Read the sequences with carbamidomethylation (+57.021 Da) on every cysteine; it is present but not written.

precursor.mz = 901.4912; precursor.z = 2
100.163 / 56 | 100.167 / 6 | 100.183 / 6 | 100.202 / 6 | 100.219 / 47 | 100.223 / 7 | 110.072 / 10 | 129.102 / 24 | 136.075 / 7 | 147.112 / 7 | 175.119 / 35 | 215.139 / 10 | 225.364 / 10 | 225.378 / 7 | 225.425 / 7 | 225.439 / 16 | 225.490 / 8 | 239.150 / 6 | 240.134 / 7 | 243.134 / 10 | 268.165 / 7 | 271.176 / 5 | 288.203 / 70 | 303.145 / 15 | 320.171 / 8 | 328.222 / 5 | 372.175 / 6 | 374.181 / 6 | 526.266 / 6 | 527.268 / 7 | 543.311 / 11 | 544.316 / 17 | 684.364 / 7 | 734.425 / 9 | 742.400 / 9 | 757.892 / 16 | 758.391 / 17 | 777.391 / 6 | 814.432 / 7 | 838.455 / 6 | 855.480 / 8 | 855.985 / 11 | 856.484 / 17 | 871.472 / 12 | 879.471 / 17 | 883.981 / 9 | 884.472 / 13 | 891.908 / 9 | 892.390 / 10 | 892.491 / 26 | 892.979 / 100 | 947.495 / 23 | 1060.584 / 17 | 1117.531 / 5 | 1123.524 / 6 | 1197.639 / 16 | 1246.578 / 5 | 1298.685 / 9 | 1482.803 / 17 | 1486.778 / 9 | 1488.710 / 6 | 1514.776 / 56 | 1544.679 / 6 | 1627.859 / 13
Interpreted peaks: [(175.119, "y1 +R"), (288.203, "y2 +I"), (777.391, "y6"), (947.495, "y8 +GI"), (1060.584, "y9 +L"), (1197.639, "y10 +H"), (1298.685, "y11 +T"), (1482.803, "y13 +AL"), (320.171, "b2 +YR"), (742.400, "b6"), (855.480, "b7 +L"), (1514.776, "b13"), (757.892, "b13^2"), (1627.859, "b14 +I"), (814.432, "b14^2"), (271.176, "y2-NH3"), (303.145, "b2-NH3"), (374.181, "b3-NH3"), (838.455, "b7-NH3"), (684.364, "b12-H2O^2"), (1486.778, "a13"), (892.491, "precursor-H2O^2"), (892.979, "precursor-NH3^2"), (215.139, "internal LT"), (243.134, "internal LE"), (110.072, "imm(H)"), (136.075, "imm(Y)"), (758.391, "b13^2 isotope")]
Top candidate: YRALTHLGICSLEIR [99%]
Molecular formula: C79H132N24O22S; Matched intensity: 56%; Backbone bonds with an ion: 8 of 14; Species: Homo sapiens; Measured neutral mass: 1800.968 Da; Residues whose order the peaks leave open: Y1-R2, A3-L4, G8-I9, C10-E13

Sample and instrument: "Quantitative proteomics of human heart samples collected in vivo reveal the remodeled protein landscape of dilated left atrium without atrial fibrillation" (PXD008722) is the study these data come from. The sample originates from Homo sapiens. Digestion protease: trypsin. The peptide ions were fragmented by HCD; the mass spectrometer was Q Exactive.